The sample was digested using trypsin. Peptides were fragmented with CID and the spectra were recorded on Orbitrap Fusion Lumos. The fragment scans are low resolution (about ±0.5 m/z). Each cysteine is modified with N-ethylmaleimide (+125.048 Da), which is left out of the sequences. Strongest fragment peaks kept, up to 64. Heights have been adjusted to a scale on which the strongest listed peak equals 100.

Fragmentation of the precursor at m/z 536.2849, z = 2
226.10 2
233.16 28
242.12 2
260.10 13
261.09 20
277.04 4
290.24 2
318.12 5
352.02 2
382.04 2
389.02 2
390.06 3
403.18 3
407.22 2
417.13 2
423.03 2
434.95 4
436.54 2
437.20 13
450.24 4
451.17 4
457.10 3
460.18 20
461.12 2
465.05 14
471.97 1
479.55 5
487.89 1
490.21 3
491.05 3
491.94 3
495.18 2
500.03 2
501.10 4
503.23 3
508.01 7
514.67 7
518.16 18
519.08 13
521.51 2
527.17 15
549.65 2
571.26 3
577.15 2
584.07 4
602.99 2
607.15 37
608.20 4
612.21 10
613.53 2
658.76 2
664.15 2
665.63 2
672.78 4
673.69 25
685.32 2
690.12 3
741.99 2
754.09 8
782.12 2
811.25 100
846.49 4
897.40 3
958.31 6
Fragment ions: 811.25 y7; 607.15 y5; 233.16 a2; 460.18 y4; 261.09 b2; 527.17 precursor-H2O(2+); 465.05 b4; 437.20 a4; 612.21 b5; 958.31 y8; 318.12 b3; 479.55 y8(2+); 608.20 y5 13C; 403.18 y3; 897.40 b8; 461.12 y4 13C
Call: LFGFFGLDR
P(correct): 0.99
Modifications: none; Molecular formula: C53H74N12O12; Theoretical neutral mass: 1070.5549 Da; Mass error: +0.3 ppm; Cleavages seen: 7 of 8; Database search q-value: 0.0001; Observed mass: 1070.555 Da; Order taken from the database: L7-D8